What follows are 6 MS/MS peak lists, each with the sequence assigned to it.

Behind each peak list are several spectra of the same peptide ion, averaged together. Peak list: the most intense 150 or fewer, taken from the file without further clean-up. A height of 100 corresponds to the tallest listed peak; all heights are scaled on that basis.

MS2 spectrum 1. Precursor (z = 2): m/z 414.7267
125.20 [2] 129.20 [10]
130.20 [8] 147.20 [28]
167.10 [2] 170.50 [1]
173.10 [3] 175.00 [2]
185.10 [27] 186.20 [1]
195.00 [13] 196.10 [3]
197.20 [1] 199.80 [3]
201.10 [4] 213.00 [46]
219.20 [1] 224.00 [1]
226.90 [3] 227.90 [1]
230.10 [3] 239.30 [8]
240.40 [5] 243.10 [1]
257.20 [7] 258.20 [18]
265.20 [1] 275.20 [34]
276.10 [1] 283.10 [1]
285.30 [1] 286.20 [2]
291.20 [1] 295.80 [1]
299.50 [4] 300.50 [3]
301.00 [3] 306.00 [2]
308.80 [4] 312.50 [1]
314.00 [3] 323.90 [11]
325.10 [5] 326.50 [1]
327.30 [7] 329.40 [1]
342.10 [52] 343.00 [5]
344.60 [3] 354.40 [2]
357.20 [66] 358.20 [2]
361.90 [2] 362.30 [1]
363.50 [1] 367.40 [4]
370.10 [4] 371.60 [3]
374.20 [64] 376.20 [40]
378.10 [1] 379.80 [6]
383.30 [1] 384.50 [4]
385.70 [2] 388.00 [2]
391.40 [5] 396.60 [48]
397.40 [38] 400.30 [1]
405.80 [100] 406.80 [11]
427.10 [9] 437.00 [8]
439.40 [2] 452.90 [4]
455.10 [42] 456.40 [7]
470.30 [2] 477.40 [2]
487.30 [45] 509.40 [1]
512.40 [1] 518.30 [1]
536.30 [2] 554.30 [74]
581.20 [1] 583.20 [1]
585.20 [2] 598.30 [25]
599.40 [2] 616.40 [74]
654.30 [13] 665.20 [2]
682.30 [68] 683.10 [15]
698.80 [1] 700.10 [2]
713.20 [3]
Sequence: DPELVQK (99%)
PTMs: none
Monoisotopic mass: 827.4389 Da
Labelled peaks:
prec-H2O++: 405.80
b5: 554.30
y5: 616.40
b6: 682.30
y6++ or y3-NH3: 357.20
y3: 374.20
b3: 342.10
b2: 213.00
y4: 487.30
b4: 455.10
y2: 275.20
y1: 147.20
a2: 185.10
y5-H2O: 598.30
y2-NH3: 258.20
b2-H2O: 195.00
a6: 654.30
y2-H2O: 257.20
b6-NH3: 665.20
b5-H2O: 536.30
y4-NH3: 470.30
y5-H2O iso1: 599.40

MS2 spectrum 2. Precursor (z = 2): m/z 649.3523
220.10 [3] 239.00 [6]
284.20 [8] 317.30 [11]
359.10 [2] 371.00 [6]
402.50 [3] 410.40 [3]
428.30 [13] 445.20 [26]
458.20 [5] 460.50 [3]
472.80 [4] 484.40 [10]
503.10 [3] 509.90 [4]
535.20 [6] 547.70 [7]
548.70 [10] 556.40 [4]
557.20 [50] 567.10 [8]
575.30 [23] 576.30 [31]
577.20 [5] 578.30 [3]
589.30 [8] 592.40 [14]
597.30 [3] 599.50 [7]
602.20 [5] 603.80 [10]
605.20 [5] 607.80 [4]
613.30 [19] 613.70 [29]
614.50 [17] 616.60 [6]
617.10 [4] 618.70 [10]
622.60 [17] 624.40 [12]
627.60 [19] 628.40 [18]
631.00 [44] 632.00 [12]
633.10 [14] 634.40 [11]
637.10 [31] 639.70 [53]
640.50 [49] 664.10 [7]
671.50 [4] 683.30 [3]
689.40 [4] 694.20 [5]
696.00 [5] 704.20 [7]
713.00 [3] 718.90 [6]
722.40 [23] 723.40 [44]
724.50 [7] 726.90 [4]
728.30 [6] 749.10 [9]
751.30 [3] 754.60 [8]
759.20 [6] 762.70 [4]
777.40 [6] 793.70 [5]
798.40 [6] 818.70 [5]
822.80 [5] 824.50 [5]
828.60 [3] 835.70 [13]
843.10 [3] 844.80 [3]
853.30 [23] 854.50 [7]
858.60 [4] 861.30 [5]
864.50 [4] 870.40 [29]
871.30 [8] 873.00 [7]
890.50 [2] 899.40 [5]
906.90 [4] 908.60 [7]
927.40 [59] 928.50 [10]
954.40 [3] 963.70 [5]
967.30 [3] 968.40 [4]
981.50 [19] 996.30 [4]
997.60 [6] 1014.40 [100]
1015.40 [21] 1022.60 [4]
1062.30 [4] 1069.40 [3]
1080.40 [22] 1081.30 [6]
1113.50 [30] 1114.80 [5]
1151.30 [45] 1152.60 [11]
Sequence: ALVSGFFMQVAK (99%)
PTMs: none
Monoisotopic mass: 1296.6900 Da
Labelled peaks:
y9: 1014.40
y8: 927.40
y10++ or b6-H2O: 557.20
b11: 1151.30
y6: 723.40
y5: 576.30
y10: 1113.50
y11++: 613.70
y7: 870.40
y4: 445.20
b7: 722.40
b6: 575.30
b8: 853.30
b10: 1080.40
y9 iso1: 1015.40
b9: 981.50
b5: 428.30
y3: 317.30
y8 iso1: 928.50
b3: 284.20
y7 iso1: 871.30
y6 iso1: 724.50
b10 iso1: 1081.30
y5 iso1: 577.20

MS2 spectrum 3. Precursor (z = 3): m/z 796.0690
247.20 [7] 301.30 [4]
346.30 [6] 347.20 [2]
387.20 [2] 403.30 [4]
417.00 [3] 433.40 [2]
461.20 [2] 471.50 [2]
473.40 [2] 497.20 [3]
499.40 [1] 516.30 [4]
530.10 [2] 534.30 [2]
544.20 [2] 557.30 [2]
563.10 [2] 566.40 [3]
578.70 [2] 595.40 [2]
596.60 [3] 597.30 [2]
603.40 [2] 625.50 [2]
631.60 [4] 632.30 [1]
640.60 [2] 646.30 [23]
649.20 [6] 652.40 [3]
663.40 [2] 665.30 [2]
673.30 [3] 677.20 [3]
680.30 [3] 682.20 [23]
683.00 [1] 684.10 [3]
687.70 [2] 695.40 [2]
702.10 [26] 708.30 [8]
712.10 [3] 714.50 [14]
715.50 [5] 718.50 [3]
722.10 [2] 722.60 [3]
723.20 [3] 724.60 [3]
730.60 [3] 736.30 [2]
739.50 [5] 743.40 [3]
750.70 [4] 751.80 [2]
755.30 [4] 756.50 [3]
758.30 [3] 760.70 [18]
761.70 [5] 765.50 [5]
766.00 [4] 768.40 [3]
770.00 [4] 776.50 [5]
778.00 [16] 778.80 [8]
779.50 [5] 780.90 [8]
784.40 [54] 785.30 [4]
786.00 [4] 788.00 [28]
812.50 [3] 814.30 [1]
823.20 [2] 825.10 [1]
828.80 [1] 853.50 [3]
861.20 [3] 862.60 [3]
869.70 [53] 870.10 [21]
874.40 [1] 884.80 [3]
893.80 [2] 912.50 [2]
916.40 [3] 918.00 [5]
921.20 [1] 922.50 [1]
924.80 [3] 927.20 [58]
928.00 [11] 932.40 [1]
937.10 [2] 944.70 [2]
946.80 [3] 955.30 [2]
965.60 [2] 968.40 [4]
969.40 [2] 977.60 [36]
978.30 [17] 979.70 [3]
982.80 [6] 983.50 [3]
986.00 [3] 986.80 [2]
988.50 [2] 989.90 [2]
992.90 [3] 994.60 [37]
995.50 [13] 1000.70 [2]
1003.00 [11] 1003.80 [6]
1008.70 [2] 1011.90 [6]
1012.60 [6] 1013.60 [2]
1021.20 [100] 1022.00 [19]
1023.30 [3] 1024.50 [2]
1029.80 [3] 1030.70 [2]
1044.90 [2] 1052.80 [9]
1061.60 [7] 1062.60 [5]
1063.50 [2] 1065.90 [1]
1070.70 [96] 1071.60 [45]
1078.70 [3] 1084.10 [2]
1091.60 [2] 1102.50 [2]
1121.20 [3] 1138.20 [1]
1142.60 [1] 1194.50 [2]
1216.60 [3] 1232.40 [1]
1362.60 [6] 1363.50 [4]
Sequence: FVVSTDYPDPALIDNLEHNVK (99%)
PTMs: none
Monoisotopic mass: 2385.1852 Da
Labelled peaks:
y18++: 1021.20
y19++: 1070.70
y16++: 927.20
a7: 784.40
y15++: 869.70
y17++: 977.60
y14++: 788.00
y12++: 682.20
b2: 247.20
b3: 346.30
b6: 649.20
y7: 853.50
y4: 497.20
b7: 812.50
b5: 534.30

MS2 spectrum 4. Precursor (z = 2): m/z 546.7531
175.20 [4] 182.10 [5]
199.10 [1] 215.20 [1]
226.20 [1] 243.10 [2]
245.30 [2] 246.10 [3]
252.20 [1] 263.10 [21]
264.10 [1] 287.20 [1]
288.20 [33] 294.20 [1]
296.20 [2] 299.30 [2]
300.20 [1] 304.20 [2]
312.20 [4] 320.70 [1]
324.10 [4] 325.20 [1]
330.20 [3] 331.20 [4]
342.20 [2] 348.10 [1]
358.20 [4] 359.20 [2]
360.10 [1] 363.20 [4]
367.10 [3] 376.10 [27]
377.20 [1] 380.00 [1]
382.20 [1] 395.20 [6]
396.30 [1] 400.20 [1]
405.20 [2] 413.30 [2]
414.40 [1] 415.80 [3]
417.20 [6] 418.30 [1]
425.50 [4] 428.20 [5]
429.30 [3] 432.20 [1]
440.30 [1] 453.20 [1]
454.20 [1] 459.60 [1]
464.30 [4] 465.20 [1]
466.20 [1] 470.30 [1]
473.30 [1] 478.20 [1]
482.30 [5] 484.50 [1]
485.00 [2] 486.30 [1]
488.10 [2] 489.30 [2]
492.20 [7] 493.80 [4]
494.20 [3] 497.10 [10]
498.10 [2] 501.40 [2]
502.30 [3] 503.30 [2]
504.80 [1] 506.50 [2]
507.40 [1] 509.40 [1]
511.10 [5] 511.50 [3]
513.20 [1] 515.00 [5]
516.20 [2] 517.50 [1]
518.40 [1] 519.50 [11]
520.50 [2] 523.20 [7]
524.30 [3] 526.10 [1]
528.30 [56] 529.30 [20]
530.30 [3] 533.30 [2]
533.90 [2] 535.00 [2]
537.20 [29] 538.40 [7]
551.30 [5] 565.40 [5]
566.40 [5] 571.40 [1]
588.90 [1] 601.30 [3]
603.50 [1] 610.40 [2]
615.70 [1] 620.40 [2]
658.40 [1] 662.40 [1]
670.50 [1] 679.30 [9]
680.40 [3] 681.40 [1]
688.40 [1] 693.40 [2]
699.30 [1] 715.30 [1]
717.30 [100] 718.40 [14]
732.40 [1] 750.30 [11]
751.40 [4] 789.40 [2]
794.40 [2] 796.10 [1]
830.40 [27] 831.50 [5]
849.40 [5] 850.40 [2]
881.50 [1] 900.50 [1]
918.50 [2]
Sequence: DM(+15.99)LPQSTER (99%)
PTMs: oxidation on M2
Monoisotopic mass: 1091.4917 Da
Labelled peaks:
y6: 717.30
y7: 830.40
b3: 376.10
b2: 263.10
y6 iso1: 718.40
y4: 492.20
y7 iso1: 831.50
b3-H2O: 358.20
y1: 175.20
b5: 601.30
y3: 405.20
y2: 304.20
b3 iso1: 377.20

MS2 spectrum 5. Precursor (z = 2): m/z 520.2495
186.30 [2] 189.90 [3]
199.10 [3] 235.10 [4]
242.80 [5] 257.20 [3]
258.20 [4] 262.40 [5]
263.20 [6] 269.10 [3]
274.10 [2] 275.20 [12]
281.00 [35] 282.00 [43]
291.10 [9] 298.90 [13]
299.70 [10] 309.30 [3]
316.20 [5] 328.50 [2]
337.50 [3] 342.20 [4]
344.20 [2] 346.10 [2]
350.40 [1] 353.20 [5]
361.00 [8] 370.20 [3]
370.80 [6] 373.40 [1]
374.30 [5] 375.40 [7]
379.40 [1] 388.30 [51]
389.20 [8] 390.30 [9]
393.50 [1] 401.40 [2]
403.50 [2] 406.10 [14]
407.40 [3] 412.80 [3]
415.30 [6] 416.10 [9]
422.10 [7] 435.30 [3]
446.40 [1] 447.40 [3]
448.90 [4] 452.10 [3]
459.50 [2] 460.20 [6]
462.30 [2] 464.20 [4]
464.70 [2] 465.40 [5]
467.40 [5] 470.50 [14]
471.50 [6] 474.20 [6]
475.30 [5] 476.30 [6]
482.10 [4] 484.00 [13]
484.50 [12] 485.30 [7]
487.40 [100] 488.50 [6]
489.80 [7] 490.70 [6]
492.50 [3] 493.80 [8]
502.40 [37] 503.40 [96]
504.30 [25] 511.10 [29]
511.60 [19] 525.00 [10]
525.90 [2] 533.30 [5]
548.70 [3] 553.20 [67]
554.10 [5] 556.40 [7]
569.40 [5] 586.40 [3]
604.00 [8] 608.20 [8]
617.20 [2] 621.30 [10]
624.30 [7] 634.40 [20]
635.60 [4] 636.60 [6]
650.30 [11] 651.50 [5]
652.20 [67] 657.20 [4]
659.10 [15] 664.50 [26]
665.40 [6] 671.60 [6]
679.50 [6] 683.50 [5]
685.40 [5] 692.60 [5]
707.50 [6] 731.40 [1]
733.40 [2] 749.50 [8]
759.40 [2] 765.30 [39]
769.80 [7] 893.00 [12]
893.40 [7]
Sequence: C(+39.99)FDFVLQK (99%)
PTMs: cyclised carbamidomethylation on C1
Monoisotopic mass: 1038.4845 Da
Labelled peaks:
y4: 487.40
b4: 553.20
b5: 652.20
y3: 388.30
b6: 765.30
prec-H2O++: 511.10
y5: 634.40
b3: 406.10
y2: 275.20
b2: 291.10
y6: 749.50
y3 iso1: 389.20
b7: 893.40
y4 iso1: 488.50
b4 iso1: 554.10
y2-NH3: 258.20
y5 iso1: 635.60
y2-H2O: 257.20

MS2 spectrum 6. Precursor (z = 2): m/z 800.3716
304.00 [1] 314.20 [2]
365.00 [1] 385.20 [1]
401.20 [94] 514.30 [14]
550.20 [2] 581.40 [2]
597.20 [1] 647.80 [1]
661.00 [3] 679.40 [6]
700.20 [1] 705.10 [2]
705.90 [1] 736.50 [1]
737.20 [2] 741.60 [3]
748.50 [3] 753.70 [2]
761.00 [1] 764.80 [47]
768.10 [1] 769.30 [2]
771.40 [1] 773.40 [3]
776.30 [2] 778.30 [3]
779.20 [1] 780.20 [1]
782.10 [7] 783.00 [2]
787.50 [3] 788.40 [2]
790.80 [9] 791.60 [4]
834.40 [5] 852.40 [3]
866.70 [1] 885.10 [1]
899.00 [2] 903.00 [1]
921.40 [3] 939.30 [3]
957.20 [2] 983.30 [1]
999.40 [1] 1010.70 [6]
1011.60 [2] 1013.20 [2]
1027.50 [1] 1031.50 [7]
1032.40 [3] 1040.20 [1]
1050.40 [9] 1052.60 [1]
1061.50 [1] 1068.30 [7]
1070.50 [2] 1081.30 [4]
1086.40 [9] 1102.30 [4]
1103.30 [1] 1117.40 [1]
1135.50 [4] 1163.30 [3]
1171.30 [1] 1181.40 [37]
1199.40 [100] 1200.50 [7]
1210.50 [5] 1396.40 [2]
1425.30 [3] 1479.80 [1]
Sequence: ELFEADM(+15.99)SFIPER (99%)
PTMs: oxidation on M7
Monoisotopic mass: 1598.7287 Da
Labelled peaks:
b10: 1199.40
y3: 401.20
b10-H2O: 1181.40
y4: 514.30
b9: 1086.40
b9-H2O: 1068.30
b10 iso1: 1200.50
y11++: 679.40
y10: 1210.50
b7-H2O: 834.40
y9: 1081.30
y6: 748.50
b8-H2O: 921.40
b7: 852.40
b8: 939.30

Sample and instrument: The sample is from Schizosaccharomyces pombe. Tandem mass spectra were obtained by CID. Fragment masses are of low resolution, good to about 0.5 m/z.